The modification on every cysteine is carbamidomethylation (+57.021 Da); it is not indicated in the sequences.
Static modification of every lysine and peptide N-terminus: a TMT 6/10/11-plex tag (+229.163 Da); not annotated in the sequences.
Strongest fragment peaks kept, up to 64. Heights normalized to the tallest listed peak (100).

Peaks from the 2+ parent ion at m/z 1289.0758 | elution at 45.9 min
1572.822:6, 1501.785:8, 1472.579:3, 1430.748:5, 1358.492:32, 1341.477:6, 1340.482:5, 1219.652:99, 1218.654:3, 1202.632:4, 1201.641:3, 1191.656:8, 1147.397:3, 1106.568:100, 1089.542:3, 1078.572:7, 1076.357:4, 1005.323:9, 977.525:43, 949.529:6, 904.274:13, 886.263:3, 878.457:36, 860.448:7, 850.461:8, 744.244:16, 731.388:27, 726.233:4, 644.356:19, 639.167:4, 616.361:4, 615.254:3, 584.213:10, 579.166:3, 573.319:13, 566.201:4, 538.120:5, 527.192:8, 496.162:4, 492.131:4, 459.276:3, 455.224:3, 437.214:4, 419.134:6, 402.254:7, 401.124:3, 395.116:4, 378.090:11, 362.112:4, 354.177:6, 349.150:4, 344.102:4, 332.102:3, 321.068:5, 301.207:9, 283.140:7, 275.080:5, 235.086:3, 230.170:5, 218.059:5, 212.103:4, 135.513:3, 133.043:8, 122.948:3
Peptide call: ATGNASFVELPNAATCCGCGGSF, probability 0.99
Elemental formula: C104[13C]4H166N29[15N]O37S3
Theoretical neutral mass: 2576.1297 Da
Precursor error: +2.9 ppm
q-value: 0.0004
Source protein: Glycolate oxidase iron-sulfur subunit (DQK91_10495, A0A6P1ZFR7)
Residues: 342-364
Taxon: Oceanidesulfovibrio marinus
Measured neutral mass: 2576.137 Da
Ions assigned: imm C(cam) (133.043); internal PN (212.103); internal CG (218.059); cleaved tag (230.170); internal GCG (275.080); internal PNA (283.140); b1 (301.207); internal CC (321.068); internal GCGG (332.102); y4-H2O (349.150); internal PNAA (354.177); internal CGGS (362.112); internal CCG (378.090); b2 (402.254); internal PNAAT (455.224); b3 (459.276); y5 (527.192); internal CCGC (538.120); y6-H2O (566.201); b4 (573.319); y6 (584.213); internal PNAATC (615.254); a5 (616.361); b5 (644.356); y7-H2O (726.233); b6 (731.388); y7 (744.244); a7 (850.461); b7-H2O (860.448); b7 (878.457); y8-H2O (886.263); y8 (904.274); a8 (949.529); b8 (977.525); y9 (1005.323); y10 (1076.357); a9 (1078.572); b9-NH3 (1089.542); b9 (1106.568); y11 (1147.397); a10 (1191.656); b10-H2O (1201.641); b10-NH3 (1202.632); b10 (1219.652); y13-H2O (1340.482); y13-NH3 (1341.477); y13 (1358.492); b12 (1430.748); b13 (1501.785); b14 (1572.822)

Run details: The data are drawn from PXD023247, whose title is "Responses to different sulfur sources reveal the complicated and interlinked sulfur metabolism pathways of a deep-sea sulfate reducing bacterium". The specimen is from Oceanidesulfovibrio marinus. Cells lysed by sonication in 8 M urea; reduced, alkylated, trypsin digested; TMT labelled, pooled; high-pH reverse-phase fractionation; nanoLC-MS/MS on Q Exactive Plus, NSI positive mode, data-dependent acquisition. Conditions of this sample: run type: fraction series; strain: CS1; material: cells. Proteolysis was carried out with trypsin. Acquired on Q Exactive Plus with HCD.